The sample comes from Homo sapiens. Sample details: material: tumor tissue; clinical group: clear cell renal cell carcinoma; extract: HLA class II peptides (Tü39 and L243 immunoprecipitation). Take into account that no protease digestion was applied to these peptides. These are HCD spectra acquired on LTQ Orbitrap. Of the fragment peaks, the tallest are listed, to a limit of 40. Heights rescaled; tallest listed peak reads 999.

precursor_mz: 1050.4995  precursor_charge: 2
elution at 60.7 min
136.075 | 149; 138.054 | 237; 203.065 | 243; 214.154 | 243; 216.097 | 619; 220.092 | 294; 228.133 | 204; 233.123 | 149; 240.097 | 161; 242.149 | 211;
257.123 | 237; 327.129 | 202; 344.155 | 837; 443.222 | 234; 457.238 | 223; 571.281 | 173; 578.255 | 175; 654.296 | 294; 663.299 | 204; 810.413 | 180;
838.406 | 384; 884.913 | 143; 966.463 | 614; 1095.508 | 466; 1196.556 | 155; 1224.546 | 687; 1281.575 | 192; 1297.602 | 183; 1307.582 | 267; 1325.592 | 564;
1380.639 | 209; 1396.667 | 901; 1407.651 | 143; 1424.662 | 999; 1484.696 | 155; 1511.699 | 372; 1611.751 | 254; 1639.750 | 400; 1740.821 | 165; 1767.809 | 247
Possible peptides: {"YEERFLQEETVSQQINS": "very strong"}
Chemical formula: C90H138N24O34; Calculated mass: 2098.9807 Da; Cleavages seen: 11 of 16; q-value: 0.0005; Protein match: Olfactomedin-like protein 2B (OLFML2B, Q68BL8); Protein positions: 242-258
Fragment annotation: 136.075 -> Imm-Y, 203.065 -> y2-NH3, 214.154 -> int. LQ-CO, 216.097 -> int. SQ, 220.092 -> y2, 228.133 -> int. IN, 242.149 -> int. LQ, 257.123 -> int. QQ, 344.155 -> int. SQQ, 443.222 -> y4-H2O, 457.238 -> int. SQQI, 571.281 -> y5-H2O, 578.255 -> b4, 654.296 -> b10-H2O++, 663.299 -> b10++, 810.413 -> a6, 838.406 -> b6, 966.463 -> b7, 1095.508 -> b8, 1196.556 -> a9, 1224.546 -> b9, 1297.602 -> a10, 1307.582 -> b10-H2O, 1325.592 -> b10, 1396.667 -> a11, 1424.662 -> b11, 1511.699 -> b12, 1611.751 -> a13, 1639.750 -> b13, 1767.809 -> b14